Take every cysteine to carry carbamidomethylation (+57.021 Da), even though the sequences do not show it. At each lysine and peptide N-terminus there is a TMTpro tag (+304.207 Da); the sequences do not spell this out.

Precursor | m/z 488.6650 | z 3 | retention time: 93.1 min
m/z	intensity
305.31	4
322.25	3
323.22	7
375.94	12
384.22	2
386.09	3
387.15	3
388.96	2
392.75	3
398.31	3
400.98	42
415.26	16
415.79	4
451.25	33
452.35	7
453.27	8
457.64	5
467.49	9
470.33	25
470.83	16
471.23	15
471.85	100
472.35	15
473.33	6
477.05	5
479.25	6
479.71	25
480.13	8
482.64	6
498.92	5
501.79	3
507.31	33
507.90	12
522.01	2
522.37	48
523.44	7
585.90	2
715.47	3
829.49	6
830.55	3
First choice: LLLANLAK (0.99)
Molecular formula: C56[13C]14H124N12[15N]4O16
Error: -0.0 ppm
Bonds covered: 5 of 7
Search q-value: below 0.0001
From protein: Large ribosomal subunit protein bL17 (rplQ, A0A291QDQ5)
Protein positions: 19-26
Neutral mass: 1462.973 Da
Order not shown by the fragments: L1-L2, L3-A4
Peak assignments: 415.26 (b5++); 451.25 (y1); 452.35 (y1 iso1); 467.49 (y6++); 471.85 (b6++); 507.31 (b7++); 522.37 (y2); 523.44 (y2 iso1); 715.47 (b4); 829.49 (b5); 830.55 (b5 iso1)

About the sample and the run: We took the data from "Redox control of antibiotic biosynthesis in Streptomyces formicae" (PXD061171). Sample source (organism): Streptomyces formicae. Conditions of this sample: material: whole-cell biomass; medium: SFM agar; time: 5 days growth. The proteins had been digested by trypsin. For these measurements the instrument was Orbitrap Eclipse and fragmentation was done by CID. Fragment masses are of low resolution, good to about 0.5 m/z.